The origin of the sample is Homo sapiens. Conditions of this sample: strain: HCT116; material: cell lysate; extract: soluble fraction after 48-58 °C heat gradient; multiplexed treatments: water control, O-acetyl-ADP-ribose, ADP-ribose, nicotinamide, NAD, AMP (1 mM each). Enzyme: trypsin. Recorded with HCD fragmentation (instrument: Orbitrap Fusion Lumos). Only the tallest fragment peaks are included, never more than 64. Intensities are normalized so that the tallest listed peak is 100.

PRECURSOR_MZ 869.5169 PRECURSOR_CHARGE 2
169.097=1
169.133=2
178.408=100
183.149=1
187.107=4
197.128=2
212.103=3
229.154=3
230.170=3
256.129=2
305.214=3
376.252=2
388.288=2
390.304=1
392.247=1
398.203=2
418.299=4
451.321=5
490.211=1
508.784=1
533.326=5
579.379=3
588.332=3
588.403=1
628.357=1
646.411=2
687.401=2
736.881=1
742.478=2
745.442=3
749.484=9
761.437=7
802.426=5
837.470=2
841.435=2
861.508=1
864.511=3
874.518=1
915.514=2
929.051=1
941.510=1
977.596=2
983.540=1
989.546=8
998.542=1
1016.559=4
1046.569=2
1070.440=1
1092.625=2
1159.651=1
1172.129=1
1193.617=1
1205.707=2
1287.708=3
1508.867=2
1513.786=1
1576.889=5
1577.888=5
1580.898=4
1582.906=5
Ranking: {"[+304.2071]-LDLDIDGLQK[+304.2071]": 0.99}
Elemental formula: C65[13C]14H134N14[15N]4O24; Calculated monoisotopic mass: 1737.0169 Da; Precursor error: +1.3 ppm; Explained intensity: 25%; Taxon: Homo sapiens
Explained peaks:
305.21	intact tag
390.30	a1
418.30	b1
451.32	y1
533.33	b2
579.38	y2
646.41	b3
749.48	y4
761.44	b4
864.51	y5
874.52	b5
977.60	y6
989.55	b6
1046.57	b7
1092.63	y7
1159.65	b8
1205.71	y8
1287.71	b9